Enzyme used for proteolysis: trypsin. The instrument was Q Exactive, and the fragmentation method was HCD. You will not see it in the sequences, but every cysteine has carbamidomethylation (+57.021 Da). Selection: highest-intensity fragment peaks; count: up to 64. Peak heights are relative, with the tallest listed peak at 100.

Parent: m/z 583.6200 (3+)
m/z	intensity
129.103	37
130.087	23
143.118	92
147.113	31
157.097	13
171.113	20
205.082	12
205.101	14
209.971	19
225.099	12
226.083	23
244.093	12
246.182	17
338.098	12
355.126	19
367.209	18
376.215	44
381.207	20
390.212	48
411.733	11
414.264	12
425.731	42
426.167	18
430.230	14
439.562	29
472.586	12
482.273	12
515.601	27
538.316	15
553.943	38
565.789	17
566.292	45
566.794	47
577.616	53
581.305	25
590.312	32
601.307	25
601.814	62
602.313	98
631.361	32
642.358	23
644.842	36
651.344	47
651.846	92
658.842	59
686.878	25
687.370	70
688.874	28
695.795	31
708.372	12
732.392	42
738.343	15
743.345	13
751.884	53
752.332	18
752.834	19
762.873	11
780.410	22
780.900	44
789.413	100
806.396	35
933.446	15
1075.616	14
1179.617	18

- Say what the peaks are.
  205.082 y2 | 381.207 b7-18^2 | 390.212 b7^2 | 425.731 b8^2 | 482.273 b9^2 | 577.616 precursor-18^3 | 581.305 b11-18^2 | 590.312 b11^2 | 642.358 b6 | 658.842 b12^2 | 708.372 b13^2 | 1179.617 b11

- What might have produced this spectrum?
  EGRVISHAISEHVEDA (prob. 0.85) / HSETFTRDNNMGLVK (prob. 0.05)
Different peptides fit this precursor.

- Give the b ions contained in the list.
  b6, b7, b8, b9, b11, b12 and b13.